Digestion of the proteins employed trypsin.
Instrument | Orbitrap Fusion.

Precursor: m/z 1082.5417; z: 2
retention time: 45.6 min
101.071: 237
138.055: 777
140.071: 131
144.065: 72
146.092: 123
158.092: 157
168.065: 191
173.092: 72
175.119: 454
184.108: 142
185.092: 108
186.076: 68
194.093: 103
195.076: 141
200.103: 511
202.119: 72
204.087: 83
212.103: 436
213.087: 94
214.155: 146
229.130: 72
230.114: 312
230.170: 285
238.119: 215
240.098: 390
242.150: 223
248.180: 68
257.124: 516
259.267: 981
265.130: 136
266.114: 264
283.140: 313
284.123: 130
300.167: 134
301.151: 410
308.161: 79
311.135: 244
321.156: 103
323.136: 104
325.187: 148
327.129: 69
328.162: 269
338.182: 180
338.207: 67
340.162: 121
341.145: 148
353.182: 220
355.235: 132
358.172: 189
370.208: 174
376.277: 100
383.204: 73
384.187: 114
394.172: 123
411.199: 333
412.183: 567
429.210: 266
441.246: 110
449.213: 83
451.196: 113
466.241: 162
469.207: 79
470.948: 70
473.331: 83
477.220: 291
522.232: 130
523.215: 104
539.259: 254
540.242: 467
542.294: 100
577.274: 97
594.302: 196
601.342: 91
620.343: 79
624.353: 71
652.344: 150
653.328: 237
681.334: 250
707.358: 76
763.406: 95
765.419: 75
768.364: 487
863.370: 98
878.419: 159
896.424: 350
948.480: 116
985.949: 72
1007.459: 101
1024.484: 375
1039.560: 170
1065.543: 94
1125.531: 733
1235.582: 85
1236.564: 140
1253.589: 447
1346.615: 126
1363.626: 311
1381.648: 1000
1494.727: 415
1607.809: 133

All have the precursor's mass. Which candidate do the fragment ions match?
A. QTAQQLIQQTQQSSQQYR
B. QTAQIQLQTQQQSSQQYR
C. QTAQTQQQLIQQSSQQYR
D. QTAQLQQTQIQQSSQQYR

QTAQQLIQQTQQSSQQYR, option A.

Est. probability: 0.99
Assigned peaks: 101.071: a1 | 158.092: y1-17 | 173.092: TA internal | 175.119: y1 | 200.103: AQ internal | 202.119: a2 | 212.103: b2-18 | 213.087: b2-17 | 214.155: QL-28 internal | 229.130: QQ-28 internal | 230.114: b2 | 242.150: QL internal | 257.124: QQ internal | 283.140: b3-18 | 284.123: b3-17 | 301.151: b3 | 321.156: y2-17 | 328.162: AQQ internal | 338.182: y2 | 340.162: QQT-18 internal | 355.235: QLI internal | 358.172: QQT internal | 370.208: QQL internal | 411.199: b4-18 | 412.183: b4-17 | 429.210: b4 | 441.246: AQQL internal | 449.213: y3-17 | 466.241: y3 | 539.259: b5-18 | 540.242: b5-17 | 577.274: y4-17 | 594.302: y4 | 652.344: b6-18 | 653.328: b6-17 | 681.334: y5 | 765.419: b7-18 | 768.364: y6 | 878.419: y7-18 | 896.424: y7 | 1007.459: y8-17 | 1024.484: y8 | 1039.560: b9 | 1125.531: y9 | 1235.582: y10-18 | 1236.564: y10-17 | 1253.589: y10 | 1363.626: y11-18 | 1381.648: y11 | 1494.727: y12 | 1607.809: y13